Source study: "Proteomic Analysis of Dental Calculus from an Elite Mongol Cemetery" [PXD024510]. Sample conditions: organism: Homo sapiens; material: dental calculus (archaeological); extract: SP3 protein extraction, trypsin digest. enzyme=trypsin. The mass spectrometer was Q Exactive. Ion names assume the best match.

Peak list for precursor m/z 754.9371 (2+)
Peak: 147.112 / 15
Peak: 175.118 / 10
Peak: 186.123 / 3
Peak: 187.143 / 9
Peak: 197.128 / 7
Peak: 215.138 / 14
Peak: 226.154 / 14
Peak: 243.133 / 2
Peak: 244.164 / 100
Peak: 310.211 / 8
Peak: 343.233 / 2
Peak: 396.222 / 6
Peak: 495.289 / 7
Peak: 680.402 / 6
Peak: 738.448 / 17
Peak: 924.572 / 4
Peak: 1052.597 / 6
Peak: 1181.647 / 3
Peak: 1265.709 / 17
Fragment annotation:
ion	m/z
y(1)	147.112
y(2)	244.164
y(3)	343.233
y(7)	738.448
y(10)	1052.597
y(11)	1181.647
b(2)	215.138
b(12)	1265.709
y(2)-H2O	226.154
b(2)-H2O	197.128
b(3)-H2O	310.211
a(2)	187.143
int. GK	186.123
int. LE	243.133
int. PANI	396.222
int. PANIV	495.289
Top candidate: ITLEEGKPANIVPK
Estimated confidence: confident
Modifications: none
Chemical formula: C68H117N17O21
Error: -0.9 ppm
Explained intensity: 92%
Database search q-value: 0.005